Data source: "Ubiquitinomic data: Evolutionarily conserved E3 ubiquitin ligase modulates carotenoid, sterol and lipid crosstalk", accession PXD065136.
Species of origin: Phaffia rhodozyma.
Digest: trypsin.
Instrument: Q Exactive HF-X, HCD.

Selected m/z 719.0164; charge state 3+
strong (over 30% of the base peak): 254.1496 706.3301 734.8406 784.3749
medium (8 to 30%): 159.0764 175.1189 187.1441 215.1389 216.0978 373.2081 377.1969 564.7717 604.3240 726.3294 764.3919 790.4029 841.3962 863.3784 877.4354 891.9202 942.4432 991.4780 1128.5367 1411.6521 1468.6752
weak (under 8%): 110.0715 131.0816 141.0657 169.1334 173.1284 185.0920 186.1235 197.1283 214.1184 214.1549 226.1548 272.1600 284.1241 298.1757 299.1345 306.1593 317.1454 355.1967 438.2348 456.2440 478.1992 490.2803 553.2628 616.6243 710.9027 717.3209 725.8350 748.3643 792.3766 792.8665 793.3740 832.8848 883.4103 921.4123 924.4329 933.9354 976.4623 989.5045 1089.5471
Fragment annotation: 110.07 is imm H; 131.08 is a2+; 141.07 is b2-H2O+; 159.08 is b2+; 175.12 is y1+; 186.12 is internal NV-CO; 187.14 is internal TL-CO; 197.13 is internal TL-H2O; 214.12 is internal NV; 215.14 is internal TL; 216.10 is internal TN; 254.15 is b3-H2O+; 272.16 is b3+; 284.12 is internal PGE; 299.13 is internal TTN-H2O; 306.16 is y2+; 317.15 is internal TTN; 355.20 is b4-H2O+; 373.21 is b4+; 377.20 is y3+; 456.24 is b5-H2O+; 490.28 is y4+; 564.77 is y9++; 604.32 is y5+; 706.33 is y12++; 725.84 is y13-H2O++; 726.33 is y13-NH3++; 734.84 is y13++; 784.37 is y14++; 790.40 is y6+; 832.88 is y15-NH3++; 841.40 is y15++; 877.44 is y7+; 883.41 is y16-NH3++; 891.92 is y16++; 933.94 is y17-NH3++; 942.44 is y17++; 991.48 is y8+; 1128.54 is y9+; 1411.65 is y12+; 1468.68 is y13+
Candidate: GTLTTNVGPGEHNSWNIAMR, probability 99%
Modifications: none
Error: -0.1 ppm
Share of listed intensity explained: 82%
Cleavages seen: 16 of 19
Protein: Isocitrate dehydrogenase [NAD] subunit 1, mitochondrial (A0A0F7SHY1)